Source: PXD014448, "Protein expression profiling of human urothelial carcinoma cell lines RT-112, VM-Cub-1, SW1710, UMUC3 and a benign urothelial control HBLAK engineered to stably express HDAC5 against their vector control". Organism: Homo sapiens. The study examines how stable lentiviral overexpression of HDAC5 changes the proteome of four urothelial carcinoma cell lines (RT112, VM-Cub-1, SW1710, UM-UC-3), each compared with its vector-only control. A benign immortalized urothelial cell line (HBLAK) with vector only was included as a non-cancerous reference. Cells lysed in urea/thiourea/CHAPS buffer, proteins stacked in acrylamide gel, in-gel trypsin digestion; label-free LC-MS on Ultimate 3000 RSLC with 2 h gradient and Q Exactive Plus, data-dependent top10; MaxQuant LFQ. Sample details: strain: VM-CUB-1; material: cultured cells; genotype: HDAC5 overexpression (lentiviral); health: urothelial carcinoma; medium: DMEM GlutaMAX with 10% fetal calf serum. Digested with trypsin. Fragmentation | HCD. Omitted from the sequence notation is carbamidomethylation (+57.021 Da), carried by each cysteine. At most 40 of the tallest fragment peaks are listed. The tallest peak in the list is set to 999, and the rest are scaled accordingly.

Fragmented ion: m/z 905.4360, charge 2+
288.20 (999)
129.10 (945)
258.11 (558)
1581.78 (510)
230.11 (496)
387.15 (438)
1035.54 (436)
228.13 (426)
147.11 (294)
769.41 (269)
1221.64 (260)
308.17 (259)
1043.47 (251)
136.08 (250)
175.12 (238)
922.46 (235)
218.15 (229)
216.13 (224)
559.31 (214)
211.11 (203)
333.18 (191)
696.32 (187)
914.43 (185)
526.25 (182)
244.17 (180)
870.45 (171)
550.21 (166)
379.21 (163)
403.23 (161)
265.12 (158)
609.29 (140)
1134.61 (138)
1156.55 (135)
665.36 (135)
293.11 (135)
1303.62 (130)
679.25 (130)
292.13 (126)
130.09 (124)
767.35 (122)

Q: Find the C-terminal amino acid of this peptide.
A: Lysine, i.e. K.

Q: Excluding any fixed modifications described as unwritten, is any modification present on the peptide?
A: None.

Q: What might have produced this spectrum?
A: SKGYAFIEFASFEDAK
How sure: almost certain

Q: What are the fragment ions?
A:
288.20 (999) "unknown"
129.10 (945) "y1-H2O+"
258.11 (558) "unknown"
1581.78 (510) "unknown"
230.11 (496) "unknown"
387.15 (438) "unknown"
1035.54 (436) "unknown"
228.13 (426) "unknown"
147.11 (294) "y1+"
769.41 (269) "unknown"
1221.64 (260) "unknown"
308.17 (259) "unknown"
1043.47 (251) "y9+"
136.08 (250) "imm Y"
175.12 (238) "unknown"
922.46 (235) "unknown"
218.15 (229) "y2+"
216.13 (224) "b2+"
559.31 (214) "unknown"
211.11 (203) "unknown"
333.18 (191) "y3+"
696.32 (187) "y6+"
914.43 (185) "y8+"
526.25 (182) "unknown"
244.17 (180) "unknown"
870.45 (171) "unknown"
550.21 (166) "unknown"
379.21 (163) "unknown"
403.23 (161) "unknown"
265.12 (158) "unknown"
609.29 (140) "y5+"
1134.61 (138) "unknown"
1156.55 (135) "y10+"
665.36 (135) "unknown"
293.11 (135) "unknown"
1303.62 (130) "y11+"
679.25 (130) "unknown"
292.13 (126) "int. GYA"
130.09 (124) "y1-NH3+"
767.35 (122) "y7+"

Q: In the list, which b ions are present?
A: b2.

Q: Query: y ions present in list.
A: y1, y2, y3, y5, y6, y7, y8, y9, y10 and y11.

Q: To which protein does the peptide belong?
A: Nucleolin (NCL, P19338), residues 522 to 537.